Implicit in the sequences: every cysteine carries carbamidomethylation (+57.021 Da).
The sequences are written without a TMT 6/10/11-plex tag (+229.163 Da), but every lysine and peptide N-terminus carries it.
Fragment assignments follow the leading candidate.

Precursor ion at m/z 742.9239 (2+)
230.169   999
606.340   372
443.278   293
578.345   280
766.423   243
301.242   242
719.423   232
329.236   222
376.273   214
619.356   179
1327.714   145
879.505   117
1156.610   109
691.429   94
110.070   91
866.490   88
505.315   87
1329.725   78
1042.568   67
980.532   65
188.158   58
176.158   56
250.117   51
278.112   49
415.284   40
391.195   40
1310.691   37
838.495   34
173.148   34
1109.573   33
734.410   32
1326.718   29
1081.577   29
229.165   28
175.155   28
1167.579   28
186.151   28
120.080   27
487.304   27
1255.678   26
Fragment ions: 376.273 -> y1 +K | 505.315 -> y2 +E | 619.356 -> y3 +N | 766.423 -> y4 +F | 879.505 -> y5 +I | 1042.568 -> y6 +Y | 1156.610 -> y7 +N | 329.236 -> b1 +V | 443.278 -> b2 +N | 606.340 -> b3 +Y | 719.423 -> b4 +I | 866.490 -> b5 +F | 980.532 -> b6 +N | 1109.573 -> b7 +E | 487.304 -> y2-H2O | 301.242 -> a1 | 415.284 -> a2 | 578.345 -> a3 | 691.429 -> a4 | 838.495 -> a5 | 1081.577 -> a7 | 734.410 -> precursor-NH3++ | 250.117 -> int. NY-CO | 278.112 -> int. NY | 391.195 -> int. NYI | 120.080 -> imm. F | 230.169 -> whole tag
Assignment: VNYIFNEK (99%)
Mods: only the fixed ones | Theoretical neutral mass: 1483.8441 Da | Share of listed intensity explained: 86% | Observed mass: 1483.833 Da | Residues the ladder does not order: none

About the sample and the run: Protease used: trypsin. Tandem mass spectra were obtained by HCD.